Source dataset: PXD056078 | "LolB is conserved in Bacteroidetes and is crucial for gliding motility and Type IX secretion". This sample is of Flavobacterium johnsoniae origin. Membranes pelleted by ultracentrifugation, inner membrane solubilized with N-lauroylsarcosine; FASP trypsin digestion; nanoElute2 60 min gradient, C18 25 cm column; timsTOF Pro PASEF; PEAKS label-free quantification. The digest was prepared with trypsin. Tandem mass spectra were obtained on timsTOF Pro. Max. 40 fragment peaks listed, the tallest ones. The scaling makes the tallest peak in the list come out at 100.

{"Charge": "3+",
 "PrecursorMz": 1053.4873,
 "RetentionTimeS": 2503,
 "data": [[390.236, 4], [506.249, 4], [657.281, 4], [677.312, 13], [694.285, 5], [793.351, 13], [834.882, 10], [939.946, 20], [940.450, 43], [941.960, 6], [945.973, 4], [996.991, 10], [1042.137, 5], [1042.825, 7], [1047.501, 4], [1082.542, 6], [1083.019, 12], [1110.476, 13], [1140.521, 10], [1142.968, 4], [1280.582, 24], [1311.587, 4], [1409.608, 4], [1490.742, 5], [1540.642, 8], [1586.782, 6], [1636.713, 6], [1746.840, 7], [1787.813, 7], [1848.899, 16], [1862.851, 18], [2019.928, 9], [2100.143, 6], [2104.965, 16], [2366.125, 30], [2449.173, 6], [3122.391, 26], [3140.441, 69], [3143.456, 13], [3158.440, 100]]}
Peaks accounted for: 390.236 -> y4 | 677.312 -> y7 | 1140.521 -> y11 | 1311.587 -> y13 | 834.882 -> y16 2+ | 939.946 -> y18 2+ | 2366.125 -> y23 | 694.285 -> b6 | 793.351 -> b7 | 1110.476 -> b10 | 1280.582 -> b12 | 1746.840 -> b16 | 940.450 -> y18 2+ M+1
Peptide candidates:
  WAADSYVTTN[Deamidated]GLPIQQTGNSQFTGDDTAAK (good, 85%)
  anything else (speculative, 15%)
Theoretical neutral mass: 3157.4476 Da
Explained intensity: 34%
Bond coverage: 10 of 29